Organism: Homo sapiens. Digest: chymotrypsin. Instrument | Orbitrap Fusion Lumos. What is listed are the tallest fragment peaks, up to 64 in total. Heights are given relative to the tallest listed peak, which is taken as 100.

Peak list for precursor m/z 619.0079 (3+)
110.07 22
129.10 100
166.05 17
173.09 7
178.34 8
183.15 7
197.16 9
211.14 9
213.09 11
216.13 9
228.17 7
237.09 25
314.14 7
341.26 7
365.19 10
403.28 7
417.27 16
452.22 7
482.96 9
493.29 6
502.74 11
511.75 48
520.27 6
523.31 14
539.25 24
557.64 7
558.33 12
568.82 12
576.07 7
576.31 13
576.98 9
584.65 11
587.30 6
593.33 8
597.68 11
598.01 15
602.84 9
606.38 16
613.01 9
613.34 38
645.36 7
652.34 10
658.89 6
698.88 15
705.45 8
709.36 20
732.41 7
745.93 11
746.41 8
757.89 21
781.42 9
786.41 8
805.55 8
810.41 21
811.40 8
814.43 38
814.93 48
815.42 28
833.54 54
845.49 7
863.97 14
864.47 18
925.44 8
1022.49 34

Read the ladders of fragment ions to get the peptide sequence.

Precursor m/z = 619.0079, charge = 3+, neutral mass = 1854.002 Da.

y series, reading in from the C-terminus, initial value water plus a proton (19.018):
y1 166.05: +147.03 = M(+15.99)
y2 237.09: +71.04 = A
y3 365.19: +128.10 = K
y4 452.22: +87.03 = S
y5 539.25: +87.03 = S
y6 652.34: +113.09 = L/I
y7 709.36: +57.02 = G
y8 810.41: +101.05 = T
y9 925.44: +115.03 = D
y10 1022.49: +97.05 = P
Gap between the last y ion and the whole peptide (MH+): 832.52 = unidentified residues

b series read N-terminus first; origin at a proton (1.007):
b2 228.17: +227.16 = a mass that would fit K + V
b3 341.26: +113.09 = L/I
b? 833.54: +492.28 = unidentified residues

These steps get as far as <gap 227.16>L<gap 492.28>PDTGLSSKAM(+15.99), leaving the gaps open. Mass does not tell L from I, so L stands for either.

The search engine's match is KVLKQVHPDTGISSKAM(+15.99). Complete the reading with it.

Gap 227.16 -> KV (227.163)
Gap 492.28 -> KQVH (492.281)
Peptide mass: 1854.003 Da (calculated).

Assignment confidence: 0.99
Assignments:
immonium H	110.07
y1	166.05
y2-CH4SO	173.09
b2-NH3	211.14
int(PD)	213.09
int(SK)	216.13
b2	228.17
y2	237.09
int(PDT)	314.14
b3	341.26
y3	365.19
b7++	417.27
y4	452.22
int(KQVH)	493.29
y10-H2O++	502.74
y10++	511.75
b9++	523.31
y5	539.25
y16+++	576.31
p-CH4SO+++	597.68
p-CH4SO+++ iso1	598.01
p-H2O+++	613.01
p-NH3+++	613.34
y6	652.34
b12++	658.89
y7	709.36
b14++	745.93
y14++	757.89
y8	810.41
y15++	814.43
y15++ iso1	814.93
b7	833.54
b16++	845.49
y16++	863.97
y16++ iso1	864.47
y9	925.44
y10	1022.49